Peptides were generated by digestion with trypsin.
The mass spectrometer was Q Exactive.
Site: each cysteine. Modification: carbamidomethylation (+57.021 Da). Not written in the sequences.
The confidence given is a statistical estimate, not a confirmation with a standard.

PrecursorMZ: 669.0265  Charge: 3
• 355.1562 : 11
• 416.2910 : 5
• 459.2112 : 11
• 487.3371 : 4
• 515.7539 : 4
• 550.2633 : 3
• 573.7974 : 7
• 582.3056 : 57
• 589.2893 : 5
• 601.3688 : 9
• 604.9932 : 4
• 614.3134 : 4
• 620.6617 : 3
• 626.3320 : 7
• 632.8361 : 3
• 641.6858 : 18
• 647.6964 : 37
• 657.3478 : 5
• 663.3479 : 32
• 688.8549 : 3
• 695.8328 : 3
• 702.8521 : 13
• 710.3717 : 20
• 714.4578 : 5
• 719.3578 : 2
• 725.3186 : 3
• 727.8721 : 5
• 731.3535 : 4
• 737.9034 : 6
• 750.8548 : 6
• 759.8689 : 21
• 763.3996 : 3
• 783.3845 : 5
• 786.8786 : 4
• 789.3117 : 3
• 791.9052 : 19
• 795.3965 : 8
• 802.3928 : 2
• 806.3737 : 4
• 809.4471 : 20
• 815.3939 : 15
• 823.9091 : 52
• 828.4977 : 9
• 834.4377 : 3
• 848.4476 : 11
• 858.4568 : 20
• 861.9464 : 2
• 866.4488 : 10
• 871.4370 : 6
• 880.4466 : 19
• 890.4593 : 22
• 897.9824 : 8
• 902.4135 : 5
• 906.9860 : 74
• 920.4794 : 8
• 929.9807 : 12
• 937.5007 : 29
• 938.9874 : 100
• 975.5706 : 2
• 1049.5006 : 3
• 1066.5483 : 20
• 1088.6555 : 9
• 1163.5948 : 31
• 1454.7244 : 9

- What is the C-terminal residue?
  Lysine, symbol K.

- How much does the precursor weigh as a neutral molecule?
  Multiplying (m/z − 1.00728) by 3 gives a neutral mass of 2004.058 Da.

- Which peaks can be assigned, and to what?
  y4+	416.2910
y6+	601.3688
y7+	714.4578
y8+	828.4977
y9+	975.5706
y10+	1088.6555
y13++	737.9034
y15++	861.9464
y16++	890.4593
y17++	938.9874
b7+	802.3928
b8++	459.2112
b9++	515.7539
b10++	589.2893
b12++	702.8521
b13++	759.8689
b14++	795.3965
b15++	823.9091
b16++	880.4466
b17++	929.9807
y16-CH4SO++	858.4568
y17-CH4SO++	906.9860
b14-NH3++	786.8786
b15-NH3++	815.3939
b16-H2O++	871.4370
precursor-CH4SO+++	647.6964
precursor-NH3+++	663.3479

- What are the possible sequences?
  #1 KPGM[Oxidation]TRDDLFNINAGIVK: 0.99

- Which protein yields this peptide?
  Malate dehydrogenase 1, mitochondrial (At1g53240, Q9ZP06), residues 110 to 127; it is shared, with other genes numbering 7.